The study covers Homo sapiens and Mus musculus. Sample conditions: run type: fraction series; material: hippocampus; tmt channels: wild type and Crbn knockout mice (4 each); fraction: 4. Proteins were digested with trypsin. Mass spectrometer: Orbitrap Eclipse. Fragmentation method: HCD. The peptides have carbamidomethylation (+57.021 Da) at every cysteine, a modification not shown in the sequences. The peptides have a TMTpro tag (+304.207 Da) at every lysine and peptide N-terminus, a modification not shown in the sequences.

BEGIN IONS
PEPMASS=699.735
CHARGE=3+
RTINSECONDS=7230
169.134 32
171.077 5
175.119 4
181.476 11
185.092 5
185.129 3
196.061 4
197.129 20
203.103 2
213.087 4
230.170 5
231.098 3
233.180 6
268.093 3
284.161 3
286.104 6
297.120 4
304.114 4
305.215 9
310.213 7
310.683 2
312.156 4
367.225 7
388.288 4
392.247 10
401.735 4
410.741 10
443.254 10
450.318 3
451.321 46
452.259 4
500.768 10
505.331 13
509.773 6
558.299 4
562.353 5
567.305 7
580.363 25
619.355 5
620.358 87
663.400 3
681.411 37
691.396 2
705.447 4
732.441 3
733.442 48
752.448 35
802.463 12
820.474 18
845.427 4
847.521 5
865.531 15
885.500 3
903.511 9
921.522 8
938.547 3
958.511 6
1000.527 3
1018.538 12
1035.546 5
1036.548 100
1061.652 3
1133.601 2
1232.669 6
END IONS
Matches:
- SLDLSTDPVLATEK (confidence 99%)
Mods: only the fixed ones
Formula: C80[13C]14H159N17[15N]4O31
Species: Mus musculus
Fragment ions: internal-PV-CO = 169.134, internal-DP-CO = 185.092, internal-LA = 185.129, internal-PV = 197.129, internal-TE-CO = 203.103, internal-DP = 213.087, internal-TE = 231.098, internal-STD-H2O = 286.104, internal-STD = 304.114, intact tag = 305.215, internal-PVL = 310.213, internal-DPV = 312.156, b1 = 392.247, y1 = 451.321, b2 = 505.331, y2-H2O = 562.353, y2 = 580.363, b3 = 620.358, y3-H2O = 663.400, y3 = 681.411, a4 = 705.447, b4 = 733.442, y4 = 752.448, b5-H2O = 802.463, b5 = 820.474, y5-H2O = 847.521, y5 = 865.531, b6-H2O = 903.511, b6 = 921.522, b7-H2O = 1018.538, b7 = 1036.548, y7 = 1061.652, b8 = 1133.601, b9 = 1232.669